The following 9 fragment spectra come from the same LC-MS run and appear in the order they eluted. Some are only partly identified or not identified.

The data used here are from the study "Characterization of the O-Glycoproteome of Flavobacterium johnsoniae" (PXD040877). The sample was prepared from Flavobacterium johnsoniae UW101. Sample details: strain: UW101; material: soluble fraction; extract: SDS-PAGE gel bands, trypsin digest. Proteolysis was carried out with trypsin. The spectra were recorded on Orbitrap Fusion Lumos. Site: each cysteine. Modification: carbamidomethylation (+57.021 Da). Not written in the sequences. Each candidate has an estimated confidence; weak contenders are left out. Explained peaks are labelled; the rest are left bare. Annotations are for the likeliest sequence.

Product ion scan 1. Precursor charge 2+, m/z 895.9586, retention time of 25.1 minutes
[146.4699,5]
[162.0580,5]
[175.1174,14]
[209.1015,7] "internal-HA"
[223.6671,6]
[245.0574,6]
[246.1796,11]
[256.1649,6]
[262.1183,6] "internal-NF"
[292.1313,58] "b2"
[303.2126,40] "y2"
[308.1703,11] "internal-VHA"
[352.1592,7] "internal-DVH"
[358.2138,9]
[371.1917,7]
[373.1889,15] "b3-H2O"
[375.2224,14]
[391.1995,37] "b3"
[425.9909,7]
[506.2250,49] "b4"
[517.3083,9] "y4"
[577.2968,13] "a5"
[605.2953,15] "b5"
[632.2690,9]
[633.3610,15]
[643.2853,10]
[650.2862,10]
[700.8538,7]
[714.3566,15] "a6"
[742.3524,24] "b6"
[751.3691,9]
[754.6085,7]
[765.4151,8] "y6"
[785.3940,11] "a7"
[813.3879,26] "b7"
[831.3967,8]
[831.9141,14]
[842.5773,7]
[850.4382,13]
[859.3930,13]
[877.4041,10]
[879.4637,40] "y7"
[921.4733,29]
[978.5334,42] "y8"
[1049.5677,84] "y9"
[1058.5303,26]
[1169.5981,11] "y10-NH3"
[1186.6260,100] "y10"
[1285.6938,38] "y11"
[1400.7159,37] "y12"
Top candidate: M[+31.9898]KVDVHAVNFTVDRK
Chance of being right: 85%
Precursor mass error: -6.6 ppm
Intensity explained: 72%
Taxon: Flavobacterium johnsoniae
Precursor neutral mass: 1789.903 Da

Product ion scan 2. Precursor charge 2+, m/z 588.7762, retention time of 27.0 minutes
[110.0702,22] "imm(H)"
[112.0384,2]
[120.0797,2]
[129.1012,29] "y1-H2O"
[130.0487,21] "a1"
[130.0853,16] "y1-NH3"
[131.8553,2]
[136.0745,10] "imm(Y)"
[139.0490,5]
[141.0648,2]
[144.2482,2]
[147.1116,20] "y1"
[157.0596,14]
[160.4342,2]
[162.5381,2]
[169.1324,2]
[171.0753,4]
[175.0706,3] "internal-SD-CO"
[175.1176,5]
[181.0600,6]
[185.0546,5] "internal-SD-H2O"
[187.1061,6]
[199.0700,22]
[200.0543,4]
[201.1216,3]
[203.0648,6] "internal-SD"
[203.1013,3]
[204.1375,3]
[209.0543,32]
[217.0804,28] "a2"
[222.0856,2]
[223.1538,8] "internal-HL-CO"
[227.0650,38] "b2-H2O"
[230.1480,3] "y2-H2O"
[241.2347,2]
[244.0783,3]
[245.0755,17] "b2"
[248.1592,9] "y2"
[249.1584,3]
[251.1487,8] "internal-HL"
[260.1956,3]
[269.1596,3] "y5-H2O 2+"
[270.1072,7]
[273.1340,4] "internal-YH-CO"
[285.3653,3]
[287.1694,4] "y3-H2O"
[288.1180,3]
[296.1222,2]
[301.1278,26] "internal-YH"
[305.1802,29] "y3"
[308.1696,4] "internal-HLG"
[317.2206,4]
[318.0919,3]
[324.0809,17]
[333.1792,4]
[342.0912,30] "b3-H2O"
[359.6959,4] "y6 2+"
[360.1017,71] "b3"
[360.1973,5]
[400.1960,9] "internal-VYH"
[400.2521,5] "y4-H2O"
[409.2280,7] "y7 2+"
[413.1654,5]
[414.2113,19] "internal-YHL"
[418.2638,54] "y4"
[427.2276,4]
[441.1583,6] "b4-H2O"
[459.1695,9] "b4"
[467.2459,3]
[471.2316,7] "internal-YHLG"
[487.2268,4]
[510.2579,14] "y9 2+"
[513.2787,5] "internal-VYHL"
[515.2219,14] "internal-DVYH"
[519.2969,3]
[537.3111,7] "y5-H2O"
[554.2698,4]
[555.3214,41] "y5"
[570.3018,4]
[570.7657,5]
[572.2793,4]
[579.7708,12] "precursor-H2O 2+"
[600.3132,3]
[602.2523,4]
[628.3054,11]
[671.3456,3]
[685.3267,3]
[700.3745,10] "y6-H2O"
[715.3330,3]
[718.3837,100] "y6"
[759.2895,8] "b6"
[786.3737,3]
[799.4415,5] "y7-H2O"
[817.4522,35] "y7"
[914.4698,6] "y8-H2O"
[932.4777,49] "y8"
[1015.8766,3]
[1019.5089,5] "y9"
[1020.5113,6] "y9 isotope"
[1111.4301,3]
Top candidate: [+42.0106]-DSDVYHLGTK
Chance of being right: 90%
Precursor mass error: -6.8 ppm
Intensity explained: 77%
Taxon: Flavobacterium johnsoniae
Precursor neutral mass: 1175.538 Da

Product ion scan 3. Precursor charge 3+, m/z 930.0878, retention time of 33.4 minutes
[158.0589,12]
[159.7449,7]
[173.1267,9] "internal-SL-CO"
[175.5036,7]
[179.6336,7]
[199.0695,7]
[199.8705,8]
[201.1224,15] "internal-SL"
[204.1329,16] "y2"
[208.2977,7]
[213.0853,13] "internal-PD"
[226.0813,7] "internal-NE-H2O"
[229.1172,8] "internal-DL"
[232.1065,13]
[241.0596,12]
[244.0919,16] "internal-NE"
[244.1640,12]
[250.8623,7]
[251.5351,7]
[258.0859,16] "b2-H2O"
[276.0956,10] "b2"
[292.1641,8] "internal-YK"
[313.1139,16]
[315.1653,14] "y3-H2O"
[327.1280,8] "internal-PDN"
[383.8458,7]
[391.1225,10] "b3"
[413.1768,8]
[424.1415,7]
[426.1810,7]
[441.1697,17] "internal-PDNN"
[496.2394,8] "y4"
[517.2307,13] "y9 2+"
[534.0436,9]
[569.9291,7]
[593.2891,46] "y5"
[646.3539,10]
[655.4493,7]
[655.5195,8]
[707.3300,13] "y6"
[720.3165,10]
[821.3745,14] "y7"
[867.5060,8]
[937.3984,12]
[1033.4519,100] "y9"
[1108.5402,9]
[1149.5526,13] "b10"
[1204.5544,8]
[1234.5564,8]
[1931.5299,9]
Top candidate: GW[+31.9898]DLYKPASVYNESLPDNNPYEGK
Chance of being right: 40%
Precursor neutral mass: 2787.242 Da

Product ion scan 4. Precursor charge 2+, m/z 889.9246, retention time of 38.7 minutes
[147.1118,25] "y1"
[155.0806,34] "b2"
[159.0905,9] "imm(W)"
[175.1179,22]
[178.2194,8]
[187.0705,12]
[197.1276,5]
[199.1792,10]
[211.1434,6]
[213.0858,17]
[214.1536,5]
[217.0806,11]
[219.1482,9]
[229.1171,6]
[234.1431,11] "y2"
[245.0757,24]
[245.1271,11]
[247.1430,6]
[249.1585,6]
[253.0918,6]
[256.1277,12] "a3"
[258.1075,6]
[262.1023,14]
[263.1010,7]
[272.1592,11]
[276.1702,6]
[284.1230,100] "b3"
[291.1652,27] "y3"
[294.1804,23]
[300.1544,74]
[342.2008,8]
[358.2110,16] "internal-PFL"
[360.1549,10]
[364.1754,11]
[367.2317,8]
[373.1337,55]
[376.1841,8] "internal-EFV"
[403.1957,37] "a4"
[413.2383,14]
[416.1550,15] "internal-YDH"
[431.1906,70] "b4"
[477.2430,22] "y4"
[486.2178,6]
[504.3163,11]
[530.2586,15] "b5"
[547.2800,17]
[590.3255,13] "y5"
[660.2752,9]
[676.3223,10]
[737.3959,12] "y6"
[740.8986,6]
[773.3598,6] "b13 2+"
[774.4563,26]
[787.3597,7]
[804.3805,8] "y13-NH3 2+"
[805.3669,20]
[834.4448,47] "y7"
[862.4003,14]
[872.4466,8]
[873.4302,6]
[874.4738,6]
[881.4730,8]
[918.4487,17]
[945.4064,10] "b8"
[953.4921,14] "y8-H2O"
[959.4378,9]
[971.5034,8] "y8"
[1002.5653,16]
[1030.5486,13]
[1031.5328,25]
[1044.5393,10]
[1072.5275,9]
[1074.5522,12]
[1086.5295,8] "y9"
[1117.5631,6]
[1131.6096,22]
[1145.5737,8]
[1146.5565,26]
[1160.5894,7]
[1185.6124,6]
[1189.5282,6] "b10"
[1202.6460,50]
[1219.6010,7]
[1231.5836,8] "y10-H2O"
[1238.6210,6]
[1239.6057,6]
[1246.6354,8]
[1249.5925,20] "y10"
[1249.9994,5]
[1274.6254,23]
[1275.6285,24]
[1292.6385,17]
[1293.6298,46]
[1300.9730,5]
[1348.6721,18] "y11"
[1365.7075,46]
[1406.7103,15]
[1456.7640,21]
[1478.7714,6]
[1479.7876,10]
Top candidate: [+26.0157]-AGEFVYDHPFLWGSK
Chance of being right: 90%
Precursor mass error: -6.6 ppm
Intensity explained: 36%
Taxon: Flavobacterium johnsoniae
Precursor neutral mass: 1777.835 Da

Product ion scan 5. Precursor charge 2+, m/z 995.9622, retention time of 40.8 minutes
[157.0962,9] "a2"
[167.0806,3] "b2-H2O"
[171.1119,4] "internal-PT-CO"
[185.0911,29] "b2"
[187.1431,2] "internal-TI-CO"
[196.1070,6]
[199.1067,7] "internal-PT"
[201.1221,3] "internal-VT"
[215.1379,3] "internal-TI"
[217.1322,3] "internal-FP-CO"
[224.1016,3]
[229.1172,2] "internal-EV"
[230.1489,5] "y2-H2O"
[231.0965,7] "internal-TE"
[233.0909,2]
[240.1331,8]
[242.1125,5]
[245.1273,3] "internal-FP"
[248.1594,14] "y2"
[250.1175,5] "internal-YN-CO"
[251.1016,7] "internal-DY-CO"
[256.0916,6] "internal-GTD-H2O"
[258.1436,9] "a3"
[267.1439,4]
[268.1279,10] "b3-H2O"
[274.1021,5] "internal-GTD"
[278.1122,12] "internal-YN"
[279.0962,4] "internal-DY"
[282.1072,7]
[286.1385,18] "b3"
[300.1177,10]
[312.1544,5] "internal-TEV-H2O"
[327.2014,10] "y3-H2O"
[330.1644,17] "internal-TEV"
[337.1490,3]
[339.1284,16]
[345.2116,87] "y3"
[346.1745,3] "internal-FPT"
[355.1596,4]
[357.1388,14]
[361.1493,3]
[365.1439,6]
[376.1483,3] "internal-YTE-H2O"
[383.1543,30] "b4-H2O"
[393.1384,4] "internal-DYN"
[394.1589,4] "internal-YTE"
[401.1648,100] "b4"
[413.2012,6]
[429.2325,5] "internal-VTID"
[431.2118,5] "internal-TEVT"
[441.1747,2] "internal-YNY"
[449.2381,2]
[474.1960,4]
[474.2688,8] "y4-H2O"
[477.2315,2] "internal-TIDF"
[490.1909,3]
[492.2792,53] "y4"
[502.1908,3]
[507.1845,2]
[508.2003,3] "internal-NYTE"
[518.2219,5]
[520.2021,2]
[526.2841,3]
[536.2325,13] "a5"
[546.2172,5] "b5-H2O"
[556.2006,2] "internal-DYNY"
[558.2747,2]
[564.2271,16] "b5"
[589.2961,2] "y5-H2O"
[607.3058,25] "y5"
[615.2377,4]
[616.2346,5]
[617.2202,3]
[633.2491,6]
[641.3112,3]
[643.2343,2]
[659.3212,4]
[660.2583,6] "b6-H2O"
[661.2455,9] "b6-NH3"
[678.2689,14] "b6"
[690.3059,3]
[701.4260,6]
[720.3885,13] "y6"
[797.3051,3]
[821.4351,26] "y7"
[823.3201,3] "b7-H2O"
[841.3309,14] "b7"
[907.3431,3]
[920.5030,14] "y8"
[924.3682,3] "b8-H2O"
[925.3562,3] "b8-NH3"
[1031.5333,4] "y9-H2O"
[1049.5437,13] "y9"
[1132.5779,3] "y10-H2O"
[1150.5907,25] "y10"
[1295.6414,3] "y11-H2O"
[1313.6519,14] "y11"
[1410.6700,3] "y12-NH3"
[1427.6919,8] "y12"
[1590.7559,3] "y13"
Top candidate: [+26.0157]-TGTDYNYTEVTIDFPTK
Chance of being right: 85%
Precursor mass error: -5.5 ppm
Intensity explained: 82%
Taxon: Flavobacterium johnsoniae
Precursor neutral mass: 1989.910 Da

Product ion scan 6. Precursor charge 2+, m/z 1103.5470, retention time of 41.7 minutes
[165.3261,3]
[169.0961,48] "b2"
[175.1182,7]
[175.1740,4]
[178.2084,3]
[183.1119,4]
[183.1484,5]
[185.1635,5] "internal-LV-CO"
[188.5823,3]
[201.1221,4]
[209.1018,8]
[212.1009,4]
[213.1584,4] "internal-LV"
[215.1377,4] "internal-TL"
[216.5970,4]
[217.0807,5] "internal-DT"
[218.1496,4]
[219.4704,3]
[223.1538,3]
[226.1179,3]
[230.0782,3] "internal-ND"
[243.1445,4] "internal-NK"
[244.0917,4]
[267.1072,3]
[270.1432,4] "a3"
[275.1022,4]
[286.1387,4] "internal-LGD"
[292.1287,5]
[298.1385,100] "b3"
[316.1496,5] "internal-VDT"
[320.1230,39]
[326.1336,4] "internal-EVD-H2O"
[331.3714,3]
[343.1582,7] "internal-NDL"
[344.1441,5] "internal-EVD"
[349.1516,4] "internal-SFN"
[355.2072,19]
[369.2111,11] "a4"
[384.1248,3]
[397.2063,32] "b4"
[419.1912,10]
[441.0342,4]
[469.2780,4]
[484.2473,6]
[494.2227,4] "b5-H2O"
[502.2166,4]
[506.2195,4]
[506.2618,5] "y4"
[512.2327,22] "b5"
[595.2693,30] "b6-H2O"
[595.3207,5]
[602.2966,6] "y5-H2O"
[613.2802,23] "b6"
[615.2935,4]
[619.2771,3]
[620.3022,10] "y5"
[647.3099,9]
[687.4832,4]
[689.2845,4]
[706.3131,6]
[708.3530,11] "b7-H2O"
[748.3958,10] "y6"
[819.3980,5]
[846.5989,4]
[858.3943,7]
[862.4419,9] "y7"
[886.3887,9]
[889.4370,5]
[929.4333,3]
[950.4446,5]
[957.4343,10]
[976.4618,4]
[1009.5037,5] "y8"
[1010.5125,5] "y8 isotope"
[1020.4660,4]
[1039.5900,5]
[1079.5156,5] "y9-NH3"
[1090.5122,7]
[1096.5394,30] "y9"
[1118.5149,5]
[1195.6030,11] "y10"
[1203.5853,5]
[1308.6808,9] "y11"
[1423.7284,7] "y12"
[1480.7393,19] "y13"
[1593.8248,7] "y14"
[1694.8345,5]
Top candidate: [+26.0157]-AAEVDTLGDLVSFNKNDLMK
Chance of being right: 90%
Precursor mass error: -8.7 ppm
Intensity explained: 62%
Taxon: Flavobacterium johnsoniae
Precursor neutral mass: 2205.079 Da

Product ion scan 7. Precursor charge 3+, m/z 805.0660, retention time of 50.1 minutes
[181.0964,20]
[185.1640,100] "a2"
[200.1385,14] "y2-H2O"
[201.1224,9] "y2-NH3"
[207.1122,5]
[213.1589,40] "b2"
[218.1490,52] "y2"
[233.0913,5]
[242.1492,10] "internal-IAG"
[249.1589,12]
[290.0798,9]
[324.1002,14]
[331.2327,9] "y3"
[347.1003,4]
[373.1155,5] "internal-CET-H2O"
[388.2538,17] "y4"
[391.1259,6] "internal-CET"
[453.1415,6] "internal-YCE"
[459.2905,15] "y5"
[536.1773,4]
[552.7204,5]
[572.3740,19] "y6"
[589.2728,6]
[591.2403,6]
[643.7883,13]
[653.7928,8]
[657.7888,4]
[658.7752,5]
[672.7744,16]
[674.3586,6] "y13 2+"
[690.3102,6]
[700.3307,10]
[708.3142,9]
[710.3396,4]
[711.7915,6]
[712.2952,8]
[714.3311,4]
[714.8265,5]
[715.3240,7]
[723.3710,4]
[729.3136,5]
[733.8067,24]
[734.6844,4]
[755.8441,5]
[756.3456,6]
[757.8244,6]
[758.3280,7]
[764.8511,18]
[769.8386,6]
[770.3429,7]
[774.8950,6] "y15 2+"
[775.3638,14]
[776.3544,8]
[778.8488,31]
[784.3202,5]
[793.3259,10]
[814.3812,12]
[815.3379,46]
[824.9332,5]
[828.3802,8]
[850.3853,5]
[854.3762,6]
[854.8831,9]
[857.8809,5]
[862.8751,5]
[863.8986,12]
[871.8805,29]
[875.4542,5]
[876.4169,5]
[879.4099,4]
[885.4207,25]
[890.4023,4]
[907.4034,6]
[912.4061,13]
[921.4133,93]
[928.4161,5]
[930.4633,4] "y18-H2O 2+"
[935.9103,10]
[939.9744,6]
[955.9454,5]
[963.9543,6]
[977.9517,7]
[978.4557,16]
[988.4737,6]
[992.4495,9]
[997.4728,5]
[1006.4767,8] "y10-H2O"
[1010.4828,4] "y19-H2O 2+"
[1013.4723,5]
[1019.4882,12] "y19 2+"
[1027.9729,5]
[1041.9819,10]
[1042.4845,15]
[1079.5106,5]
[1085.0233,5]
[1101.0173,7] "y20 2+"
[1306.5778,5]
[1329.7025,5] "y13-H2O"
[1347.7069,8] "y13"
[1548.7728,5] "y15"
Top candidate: VLYCETVSNPLLEVADIAGLAK with a calcium ion in place of two protons (+37.947 Da); the site is not settled
Chance of being right: 40%
Precursor neutral mass: 2412.176 Da

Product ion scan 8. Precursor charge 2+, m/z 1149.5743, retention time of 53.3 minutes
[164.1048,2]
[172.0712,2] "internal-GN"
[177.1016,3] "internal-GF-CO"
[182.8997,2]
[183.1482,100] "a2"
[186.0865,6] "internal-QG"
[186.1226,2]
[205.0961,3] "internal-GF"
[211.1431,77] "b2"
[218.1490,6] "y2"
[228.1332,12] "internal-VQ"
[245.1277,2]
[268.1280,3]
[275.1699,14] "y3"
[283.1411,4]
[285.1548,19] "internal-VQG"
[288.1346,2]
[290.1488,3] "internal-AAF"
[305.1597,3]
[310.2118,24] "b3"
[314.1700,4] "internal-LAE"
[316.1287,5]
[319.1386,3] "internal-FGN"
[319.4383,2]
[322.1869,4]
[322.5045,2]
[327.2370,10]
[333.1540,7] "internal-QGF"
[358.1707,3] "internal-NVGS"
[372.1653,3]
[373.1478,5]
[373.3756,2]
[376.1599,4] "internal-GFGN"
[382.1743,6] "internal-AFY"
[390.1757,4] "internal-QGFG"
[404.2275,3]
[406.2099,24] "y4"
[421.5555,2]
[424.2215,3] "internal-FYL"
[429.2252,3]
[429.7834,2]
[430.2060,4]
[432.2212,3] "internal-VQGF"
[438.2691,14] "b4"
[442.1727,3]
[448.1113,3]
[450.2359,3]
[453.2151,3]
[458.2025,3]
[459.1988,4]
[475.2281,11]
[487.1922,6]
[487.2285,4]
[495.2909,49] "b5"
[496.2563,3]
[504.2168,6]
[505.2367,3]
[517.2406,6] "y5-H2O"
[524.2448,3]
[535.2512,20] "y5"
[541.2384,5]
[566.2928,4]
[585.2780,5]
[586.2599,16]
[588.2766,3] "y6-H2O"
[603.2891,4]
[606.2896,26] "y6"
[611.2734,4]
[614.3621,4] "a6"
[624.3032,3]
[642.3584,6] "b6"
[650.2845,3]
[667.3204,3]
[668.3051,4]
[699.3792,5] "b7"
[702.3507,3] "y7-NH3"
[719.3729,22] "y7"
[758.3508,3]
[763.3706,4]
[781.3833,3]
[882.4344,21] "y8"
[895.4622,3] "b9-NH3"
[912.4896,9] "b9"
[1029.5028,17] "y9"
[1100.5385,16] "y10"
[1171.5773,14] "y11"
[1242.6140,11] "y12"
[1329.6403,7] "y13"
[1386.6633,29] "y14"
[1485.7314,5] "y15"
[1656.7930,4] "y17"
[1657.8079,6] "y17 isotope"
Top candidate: [+26.0157]-AIVQGFGNVGSAAAFYLAEMGAK
Chance of being right: 90%
Precursor mass error: -7.6 ppm
Intensity explained: 77%
Taxon: Flavobacterium johnsoniae
Precursor neutral mass: 2297.134 Da

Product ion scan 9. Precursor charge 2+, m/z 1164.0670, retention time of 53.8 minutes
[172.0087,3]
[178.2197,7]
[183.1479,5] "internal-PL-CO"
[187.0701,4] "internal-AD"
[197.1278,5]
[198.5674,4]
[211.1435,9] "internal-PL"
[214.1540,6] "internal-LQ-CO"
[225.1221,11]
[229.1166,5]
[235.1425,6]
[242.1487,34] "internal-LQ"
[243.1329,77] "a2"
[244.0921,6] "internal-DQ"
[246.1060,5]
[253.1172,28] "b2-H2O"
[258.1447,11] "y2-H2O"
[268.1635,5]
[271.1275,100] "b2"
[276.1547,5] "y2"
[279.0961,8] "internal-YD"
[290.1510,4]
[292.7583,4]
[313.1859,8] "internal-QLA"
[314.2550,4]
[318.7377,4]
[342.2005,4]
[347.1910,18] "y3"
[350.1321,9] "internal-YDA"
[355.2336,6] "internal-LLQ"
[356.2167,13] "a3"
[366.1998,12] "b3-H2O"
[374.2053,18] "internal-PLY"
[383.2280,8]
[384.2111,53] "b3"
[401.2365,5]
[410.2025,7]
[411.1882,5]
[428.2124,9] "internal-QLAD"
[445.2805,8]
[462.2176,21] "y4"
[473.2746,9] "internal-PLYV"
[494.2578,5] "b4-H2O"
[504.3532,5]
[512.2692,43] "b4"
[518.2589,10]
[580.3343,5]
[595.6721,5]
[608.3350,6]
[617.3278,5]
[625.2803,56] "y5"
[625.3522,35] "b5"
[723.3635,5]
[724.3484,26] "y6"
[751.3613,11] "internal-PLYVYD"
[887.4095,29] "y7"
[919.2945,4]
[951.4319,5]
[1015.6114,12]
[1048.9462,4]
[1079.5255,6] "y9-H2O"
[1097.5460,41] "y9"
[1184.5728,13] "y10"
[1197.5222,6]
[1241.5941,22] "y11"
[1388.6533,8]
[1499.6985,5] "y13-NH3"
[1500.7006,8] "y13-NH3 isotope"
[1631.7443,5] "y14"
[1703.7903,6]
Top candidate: [+42.0106]-DLLQLADQFGSPLYVYDAEK
Chance of being right: 90%
Precursor mass error: -7.5 ppm
Intensity explained: 80%
Taxon: Flavobacterium johnsoniae
Precursor neutral mass: 2326.119 Da